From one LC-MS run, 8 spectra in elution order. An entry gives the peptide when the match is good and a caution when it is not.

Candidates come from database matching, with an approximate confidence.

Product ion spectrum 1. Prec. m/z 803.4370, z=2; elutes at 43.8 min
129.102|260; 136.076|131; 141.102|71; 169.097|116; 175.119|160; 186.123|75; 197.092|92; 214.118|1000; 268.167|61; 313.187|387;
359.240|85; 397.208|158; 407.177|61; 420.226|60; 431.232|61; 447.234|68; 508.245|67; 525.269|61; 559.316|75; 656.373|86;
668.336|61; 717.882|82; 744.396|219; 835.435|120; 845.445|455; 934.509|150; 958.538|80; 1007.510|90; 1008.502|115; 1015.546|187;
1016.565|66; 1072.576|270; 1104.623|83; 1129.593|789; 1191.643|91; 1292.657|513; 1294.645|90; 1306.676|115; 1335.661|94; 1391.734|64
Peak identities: y1 +R at 175.12, y4 +GSQ at 447.23, y7 +FQI at 835.44, y8 +V at 934.51, y10 +GI at 1104.62, y11 +S at 1191.64, y12 +D at 1306.68, y13++ +K at 717.88, b4-NH3 at 397.21
Putative peptide: AVKDSGIVFQIGSQR via the M+1 peak, high
Mods: none

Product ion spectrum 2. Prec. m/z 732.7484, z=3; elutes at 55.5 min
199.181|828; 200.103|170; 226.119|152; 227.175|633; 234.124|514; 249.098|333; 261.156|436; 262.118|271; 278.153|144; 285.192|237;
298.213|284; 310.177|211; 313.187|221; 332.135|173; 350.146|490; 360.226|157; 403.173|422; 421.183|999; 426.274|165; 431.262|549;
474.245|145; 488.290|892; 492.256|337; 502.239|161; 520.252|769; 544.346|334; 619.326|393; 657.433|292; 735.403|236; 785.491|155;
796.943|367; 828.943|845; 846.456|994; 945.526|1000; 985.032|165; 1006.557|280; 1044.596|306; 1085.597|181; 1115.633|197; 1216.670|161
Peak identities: y2 +YK at 310.18, y6 at 735.40, y9 +GLT at 1006.56, y15++ at 828.94, y19++ at 985.03, b2 +IL at 227.18, b3 +A at 298.21, b5 +AG at 426.27, y15-CH4SO++ at 796.94, a2 at 199.18, int(AAG) at 200.10, int(LAAG) at 313.19
Putative peptide: ILAAGIPVM(+15.99)GHLGLTPQSIYK via the M+1 peak, high
Mods: oxidation on M9

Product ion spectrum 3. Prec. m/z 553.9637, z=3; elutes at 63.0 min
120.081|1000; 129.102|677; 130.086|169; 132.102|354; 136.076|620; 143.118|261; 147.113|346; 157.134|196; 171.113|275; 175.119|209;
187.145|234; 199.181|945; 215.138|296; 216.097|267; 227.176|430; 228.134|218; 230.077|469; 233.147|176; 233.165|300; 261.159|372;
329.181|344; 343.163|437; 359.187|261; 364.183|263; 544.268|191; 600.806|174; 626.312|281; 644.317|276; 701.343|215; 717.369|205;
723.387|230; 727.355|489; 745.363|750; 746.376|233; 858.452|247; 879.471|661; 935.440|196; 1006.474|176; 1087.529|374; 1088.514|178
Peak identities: y1 +L at 132.10, y2 +T at 233.15, b3 +AMR at 359.19, b6 +PST at 644.32, b7 +T at 745.36, b8 +L at 858.45, b10 +NN(+0.98) at 1087.53, b10++ at 544.27, b11++ +I at 600.81, y2-H2O at 215.14, y3-H2O at 329.18, b6-H2O at 626.31, b7-H2O at 727.36, b7-H2O++ at 364.18, a7 at 717.37, int(LNN(+0.98)) at 343.16
Putative peptide: AMRPSTTLNN(+0.98)ILNTL, moderate / AMRPSTTLN(+0.98)NILNTL, very low
The peaks do not settle the modification site.

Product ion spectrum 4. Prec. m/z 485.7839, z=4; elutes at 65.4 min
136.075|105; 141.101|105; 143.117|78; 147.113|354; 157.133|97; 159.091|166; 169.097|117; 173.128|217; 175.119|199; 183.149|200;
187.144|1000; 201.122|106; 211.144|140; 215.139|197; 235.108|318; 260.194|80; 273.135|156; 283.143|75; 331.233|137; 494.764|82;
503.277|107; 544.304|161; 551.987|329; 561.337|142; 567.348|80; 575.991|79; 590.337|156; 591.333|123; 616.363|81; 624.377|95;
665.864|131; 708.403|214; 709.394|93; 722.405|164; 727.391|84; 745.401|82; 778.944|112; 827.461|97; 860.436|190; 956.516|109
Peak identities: y1 +K at 147.11, y2 +I at 260.19, y3 +A at 331.23, y5 +GD at 503.28, y6 +L at 616.36, y7 +E at 745.40, y8 +D at 860.44, y9++ +K at 494.76, y10++ +V at 544.30, y12++ +KD at 665.86, y13++ +L at 722.41, y14++ +I at 778.94, y15++ +P at 827.46, y15+++ at 551.99, b2 +TL at 215.14, y7-H2O at 727.39, a2 at 187.14, int(AP-CO) at 141.10, int(AP) at 169.10, int(PI-CO) at 183.15, int(PI) at 211.14, int(PILKD) at 567.35
Putative peptide: TLAPILKDVKDELGDAIK via the M+1 peak, very high
Mods: none

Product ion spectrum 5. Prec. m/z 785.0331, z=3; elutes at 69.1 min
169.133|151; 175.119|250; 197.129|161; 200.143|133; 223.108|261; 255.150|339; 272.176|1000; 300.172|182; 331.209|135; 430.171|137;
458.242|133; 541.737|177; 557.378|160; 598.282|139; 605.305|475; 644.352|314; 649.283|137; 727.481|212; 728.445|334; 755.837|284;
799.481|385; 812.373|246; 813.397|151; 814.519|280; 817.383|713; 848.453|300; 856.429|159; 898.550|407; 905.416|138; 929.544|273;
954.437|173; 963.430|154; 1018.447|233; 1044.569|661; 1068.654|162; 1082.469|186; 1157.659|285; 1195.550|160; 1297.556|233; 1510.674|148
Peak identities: y1 +R at 175.12, y4 +GPE at 458.24, y5 +F at 605.31, y7 +PD at 817.38, y8 +H at 954.44, y11 +NDN at 1297.56, y11++ at 649.28, y13 +NV at 1510.67, y13++ at 755.84, y14++ +I at 812.37, y15++ +W at 905.42, b2 +WI at 300.17, y17-NH3++ at 1018.45, a2 at 272.18, int(QDW) at 430.17
Putative peptide: WIQDWINVNDNHPDFGPER via the M+1 peak, very high
Mods: none

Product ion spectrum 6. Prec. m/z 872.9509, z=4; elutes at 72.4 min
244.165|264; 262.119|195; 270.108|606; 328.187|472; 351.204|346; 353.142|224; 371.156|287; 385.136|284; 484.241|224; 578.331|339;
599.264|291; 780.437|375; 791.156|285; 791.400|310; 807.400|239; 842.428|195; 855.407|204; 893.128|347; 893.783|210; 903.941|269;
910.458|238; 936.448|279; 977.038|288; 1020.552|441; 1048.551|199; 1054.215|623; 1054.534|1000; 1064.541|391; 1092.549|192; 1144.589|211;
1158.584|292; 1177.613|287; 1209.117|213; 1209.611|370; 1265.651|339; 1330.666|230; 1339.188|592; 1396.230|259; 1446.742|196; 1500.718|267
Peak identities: y3 +FGK at 351.20, y5 +NI at 578.33, y7 +ND at 807.40, y8 +E at 936.45, y9 +K at 1064.54, y15++ at 910.46, y19++ at 1144.59, y20++ +E at 1209.12, y21++ +L at 1265.65, y22++ +F at 1339.19, y22+++ at 893.13, y27+++ at 1054.22, y28+++ +D at 1092.55, b3 +IVD at 328.19, y22-NH3++ at 1330.67, b25-H2O++ at 1446.74, int(DPG) at 270.11, int(PGDT) at 371.16, int(DPGD) at 385.14, int(PGDTI) at 484.24, y20++ isotope at 1209.61
Putative peptide: IVDPGDTIFLENQLIHKDDFIKENDNIFGK via the M+1 peak, high
Mods: none

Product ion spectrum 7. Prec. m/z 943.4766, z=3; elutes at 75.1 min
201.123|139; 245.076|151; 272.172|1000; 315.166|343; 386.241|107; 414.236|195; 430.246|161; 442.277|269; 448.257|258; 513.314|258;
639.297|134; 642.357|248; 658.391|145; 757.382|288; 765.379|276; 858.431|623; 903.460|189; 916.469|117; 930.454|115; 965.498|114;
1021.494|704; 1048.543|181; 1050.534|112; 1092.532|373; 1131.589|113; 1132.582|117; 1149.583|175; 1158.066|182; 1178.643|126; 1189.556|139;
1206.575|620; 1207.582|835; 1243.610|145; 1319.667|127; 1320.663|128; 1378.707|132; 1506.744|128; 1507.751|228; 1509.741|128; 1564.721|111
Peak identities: y2 +PR at 272.17, y4 +GI at 442.28, y5 +A at 513.31, y6 +E at 642.36, y7 +D at 757.38, y8 +T at 858.43, y9 +Y at 1021.49, y10 +A at 1092.53, y11 +N at 1206.58, y12 +I at 1319.67, b4 at 448.26, b6 +PI at 658.39, b10 at 1048.54, b11 +T at 1149.58, b14 +LDE at 1506.74, b4-H2O at 430.25, b8-NH3 at 903.46, b11-H2O at 1131.59, int(DE) at 245.08, y11 isotope at 1207.58, y12 isotope at 1320.66, b14 isotope at 1507.75
Putative peptide: KFATPIFDGATLDEINAYTDEAGIPR via the M+3 peak, very high
Mods: none

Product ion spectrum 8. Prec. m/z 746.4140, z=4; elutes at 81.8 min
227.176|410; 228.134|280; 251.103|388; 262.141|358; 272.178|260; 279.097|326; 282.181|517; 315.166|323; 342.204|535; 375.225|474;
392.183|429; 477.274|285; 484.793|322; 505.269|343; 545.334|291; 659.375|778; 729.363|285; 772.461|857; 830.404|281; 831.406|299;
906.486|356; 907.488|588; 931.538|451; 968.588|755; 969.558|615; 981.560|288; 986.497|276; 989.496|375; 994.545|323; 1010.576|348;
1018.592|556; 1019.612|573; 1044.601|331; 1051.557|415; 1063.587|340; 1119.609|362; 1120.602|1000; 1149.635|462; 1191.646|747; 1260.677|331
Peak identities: y2 +DK at 262.14, y3 +I at 375.23, y5 +AV at 545.33, y6 +N at 659.38, y7 +I at 772.46, y9 +PV at 968.59, y9++ at 484.79, y11 +YE at 1260.68, y18++ at 981.56, b2 +LI at 227.18, b3 +D at 342.20, b4 +Y at 505.27, a4 at 477.27, int(IDY) at 392.18
Putative peptide: LIDYIASWGPLILGHAYEPVINAVIDK via the M+2 peak, high
Mods: none

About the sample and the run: Sample organism: Maribacter sp. MAR_2009_72. The study asks how particle-associated Maribacter strains degrade laminarin without a canonical polysaccharide utilization locus. Maribacter sp. MAR_2009_72 was grown on limiting casamino acids alone or with added laminarin, glucose or galactose, in triplicate cultures, and whole-cell proteomes were compared. Conditions of this sample: strain: MAR_2009_72 (DSM 29384); material: cells; medium: HaHa_100V with 0.3 g/L casamino acids; treatment: galactose; dose: 2 g/L; time: harvest at OD600 0.25. enzyme=trypsin. Acquired on Q Exactive HF with HCD.